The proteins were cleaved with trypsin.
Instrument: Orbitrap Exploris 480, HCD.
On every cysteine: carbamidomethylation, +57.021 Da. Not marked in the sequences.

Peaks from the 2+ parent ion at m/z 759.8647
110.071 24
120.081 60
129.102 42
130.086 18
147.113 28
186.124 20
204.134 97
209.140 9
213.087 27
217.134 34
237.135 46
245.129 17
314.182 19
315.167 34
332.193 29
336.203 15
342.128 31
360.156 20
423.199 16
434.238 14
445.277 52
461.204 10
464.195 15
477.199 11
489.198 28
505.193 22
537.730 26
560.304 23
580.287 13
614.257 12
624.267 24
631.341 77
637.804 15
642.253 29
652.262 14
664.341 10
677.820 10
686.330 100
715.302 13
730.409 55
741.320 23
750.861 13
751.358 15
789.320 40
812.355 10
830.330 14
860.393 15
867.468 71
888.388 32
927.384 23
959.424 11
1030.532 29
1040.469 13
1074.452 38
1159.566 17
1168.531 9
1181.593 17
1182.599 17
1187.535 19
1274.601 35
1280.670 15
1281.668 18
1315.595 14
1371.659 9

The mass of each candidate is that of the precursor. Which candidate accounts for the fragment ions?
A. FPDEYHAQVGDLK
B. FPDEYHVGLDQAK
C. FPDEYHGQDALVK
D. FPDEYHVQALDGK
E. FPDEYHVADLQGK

Best fit: E
Matching b and y ions: 16 for A, 18 for B, 16 for C, 20 for D and 27 for E.

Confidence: 99%
Annotation: H immonium 110.071; F immonium 120.081; y1-H2O+ 129.102; y1-NH3+ 130.086; y1+ 147.113; y2-H2O+ 186.124; y2+ 204.134; internal HV-CO 209.140; internal PD 213.087; a2+ 217.134; internal HV 237.135; b2+ 245.129; y3-H2O+ 314.182; y3-NH3+ 315.167; y3+ 332.193; internal PDE 342.128; b3+ 360.156; internal HVAD 423.199; y8++ 434.238; y4+ 445.277; a4+ 461.204; b4+ 489.198; internal PDEY 505.193; b9++ 537.730; y5+ 560.304; y10++ 580.287; a5+ 624.267; y6+ 631.341; y11++ 637.804; internal PDEYH 642.253; b5+ 652.262; y12-NH3++ 677.820; y12++ 686.330; y7+ 730.409; internal PDEYHV 741.320; prec-H2O++ 750.861; prec-NH3++ 751.358; b6+ 789.320; a7+ 860.393; y8+ 867.468; b7+ 888.388; b8+ 959.424; y9+ 1030.532; b9+ 1074.452; y10+ 1159.566; b10+ 1187.535; y11+ 1274.601; b11+ 1315.595; y12+ 1371.659